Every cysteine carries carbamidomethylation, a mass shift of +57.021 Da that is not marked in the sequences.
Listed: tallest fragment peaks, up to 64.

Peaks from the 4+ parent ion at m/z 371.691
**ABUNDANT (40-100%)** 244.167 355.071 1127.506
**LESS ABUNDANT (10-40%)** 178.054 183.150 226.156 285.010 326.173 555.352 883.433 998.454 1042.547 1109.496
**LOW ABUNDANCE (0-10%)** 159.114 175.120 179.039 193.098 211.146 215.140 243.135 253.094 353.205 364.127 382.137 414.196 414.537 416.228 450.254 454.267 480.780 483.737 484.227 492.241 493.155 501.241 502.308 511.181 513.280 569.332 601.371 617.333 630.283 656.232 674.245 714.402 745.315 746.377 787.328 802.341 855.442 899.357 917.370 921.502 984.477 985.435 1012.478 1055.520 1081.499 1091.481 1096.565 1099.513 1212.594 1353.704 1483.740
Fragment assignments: {"y2+ +PK": 244.167, "y5+ +PLD": 569.332, "b2+ +LE": 243.135, "b6+": 787.328, "b8+ +KP": 1012.478, "y2-H2O+": 226.156, "y4-H2O+": 454.267, "a2+": 215.140, "a8+": 984.477, "parent+": 1483.740, "PLD internal": 326.173, "EDH-H2O internal": 364.127, "EDH internal": 382.137, "YKPL internal": 502.308, "EDHE internal": 511.181}
Best hit: LEDHEYKPLDPK, probability 0.90
Modifications: none
Molecular formula: C67H102N16O22
Calculated monoisotopic mass: 1482.7355 Da
Intensity explained: 30%
Bonds covered: 5 of 11
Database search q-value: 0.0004
Neutral mass: 1482.735 Da
Order taken from the database: L1-E2, D3-Y6, L9-D10, P11-K12

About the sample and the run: The origin of the sample is Homo sapiens. For digestion, trypsin was used. For these measurements the instrument was Orbitrap Exploris 480. The peak lists were processed by MaxQuant, which moves fragments of known charge to their 1+ m/z.